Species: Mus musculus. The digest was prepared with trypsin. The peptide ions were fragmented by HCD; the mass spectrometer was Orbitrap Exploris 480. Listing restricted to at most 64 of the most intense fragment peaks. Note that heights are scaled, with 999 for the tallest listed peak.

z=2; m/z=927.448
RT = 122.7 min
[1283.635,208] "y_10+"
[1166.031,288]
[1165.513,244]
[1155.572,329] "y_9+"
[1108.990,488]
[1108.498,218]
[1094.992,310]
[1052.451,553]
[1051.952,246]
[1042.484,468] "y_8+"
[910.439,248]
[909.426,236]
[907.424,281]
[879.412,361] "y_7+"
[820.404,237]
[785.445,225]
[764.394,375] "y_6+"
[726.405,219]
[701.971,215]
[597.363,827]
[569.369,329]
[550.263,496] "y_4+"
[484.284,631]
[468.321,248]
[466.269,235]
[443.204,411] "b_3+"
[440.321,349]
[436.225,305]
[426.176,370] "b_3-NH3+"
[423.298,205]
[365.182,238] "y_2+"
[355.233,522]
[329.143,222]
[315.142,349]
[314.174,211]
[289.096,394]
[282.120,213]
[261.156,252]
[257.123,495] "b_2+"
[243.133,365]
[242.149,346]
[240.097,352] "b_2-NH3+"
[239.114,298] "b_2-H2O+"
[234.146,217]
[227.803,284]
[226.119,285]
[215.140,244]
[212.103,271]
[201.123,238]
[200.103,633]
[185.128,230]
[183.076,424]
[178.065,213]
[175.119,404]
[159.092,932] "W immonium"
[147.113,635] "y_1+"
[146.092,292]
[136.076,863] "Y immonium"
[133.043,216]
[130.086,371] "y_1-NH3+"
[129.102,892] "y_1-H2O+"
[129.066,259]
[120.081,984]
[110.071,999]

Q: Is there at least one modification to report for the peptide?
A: Affirmative: dioxidation on W13.

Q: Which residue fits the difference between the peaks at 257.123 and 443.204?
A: That is a gap of 186.081, so it matches tryptophan (W) (residue mass 186.079).

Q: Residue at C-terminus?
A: Residue: lysine (K).

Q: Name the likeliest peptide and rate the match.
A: QQWQQLYDTLNAW[Dioxidation]K 0.90

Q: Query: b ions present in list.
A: b2 and b3.

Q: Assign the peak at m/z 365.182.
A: The annotation at m/z 365.182 is y_2+, which stands for the last 2 residues (WK), charge 1+.

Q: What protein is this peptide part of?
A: Eukaryotic translation initiation factor 3 subunit M (Eif3m, Q99JX4), residues 345 to 358.

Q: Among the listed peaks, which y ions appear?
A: y1, y2, y4, y6, y7, y8, y9 and y10.